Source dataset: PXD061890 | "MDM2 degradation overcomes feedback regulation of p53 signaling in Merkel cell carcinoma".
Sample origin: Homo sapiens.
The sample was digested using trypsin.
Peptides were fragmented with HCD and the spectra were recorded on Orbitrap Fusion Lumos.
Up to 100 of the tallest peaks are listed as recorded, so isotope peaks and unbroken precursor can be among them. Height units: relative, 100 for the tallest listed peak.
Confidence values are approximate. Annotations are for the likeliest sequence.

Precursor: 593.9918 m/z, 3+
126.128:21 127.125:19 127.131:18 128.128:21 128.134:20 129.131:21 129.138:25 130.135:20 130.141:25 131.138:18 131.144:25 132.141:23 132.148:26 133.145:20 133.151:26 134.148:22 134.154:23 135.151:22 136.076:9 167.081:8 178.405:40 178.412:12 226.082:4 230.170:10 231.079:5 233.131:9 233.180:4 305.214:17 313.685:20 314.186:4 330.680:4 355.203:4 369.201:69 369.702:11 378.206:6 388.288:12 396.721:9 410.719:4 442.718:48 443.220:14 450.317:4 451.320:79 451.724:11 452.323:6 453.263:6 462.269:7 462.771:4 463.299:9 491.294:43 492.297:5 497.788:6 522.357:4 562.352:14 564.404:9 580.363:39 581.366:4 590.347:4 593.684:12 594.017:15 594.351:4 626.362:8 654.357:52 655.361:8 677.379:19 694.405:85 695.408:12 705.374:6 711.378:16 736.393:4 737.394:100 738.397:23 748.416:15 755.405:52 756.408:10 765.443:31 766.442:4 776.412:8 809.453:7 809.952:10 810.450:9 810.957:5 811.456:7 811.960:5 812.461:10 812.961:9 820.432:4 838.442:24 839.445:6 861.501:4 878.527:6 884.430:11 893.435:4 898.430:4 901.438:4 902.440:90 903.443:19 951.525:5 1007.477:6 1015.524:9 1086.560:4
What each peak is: b3-H2O 737.39 | b4 902.44 | y3 694.41 | y1 451.32 | b3 755.41 | b2 654.36 | b1 491.29 | y2 580.36 | y4 765.44 | tag reporter 132.15 | tag reporter 133.15 | tag reporter 131.14 | tag reporter 130.14 | tag reporter 129.14 | b4-CH4SO 838.44 | tag reporter 134.15 | tag reporter 132.14 | b3-H2O M+1 738.40 | tag reporter 134.15 | tag reporter 135.15 | tag reporter 129.13 | tag reporter 128.13 | tag reporter 126.13 | tag reporter 128.13 | tag reporter 130.14 | tag reporter 133.15 | tag reporter 127.13 | y3-NH3 677.38 | b4 M+1 903.44 | tag reporter 127.13 | tag reporter 131.14 | cleaved tag 305.21 | y4-NH3 748.42 | y2-H2O 562.35 | y3 M+1 695.41 | b4-H2O 884.43 | b3 M+1 756.41 | b5 1015.52 | a1 463.30 | imm Y 136.08 | b2 M+1 655.36 | a2 626.36 | y1 M+1 452.32 | b4-CH4SO M+1 839.45 | y5 878.53 | b1 M+1 492.30 | b5-CH4SO 951.53 | y4 M+1 766.44 | y5-NH3 861.50 | b6 1086.56 | y2 M+1 581.37
Likeliest peptide: [TMTpro]-WYTM[Oxidation]LANEK[TMTpro] 0.99
Elemental formula: C69[13C]14H128N14[15N]4O22S | Error: +0.7 ppm | Explained intensity: 71% | Backbone bonds with an ion: 8 of 8 | From protein: SPRY domain-containing protein 4 (SPRYD4, Q8WW59) | Residues: 131-139 | Observed mass: 1778.954 Da | Residues the ladder does not order: none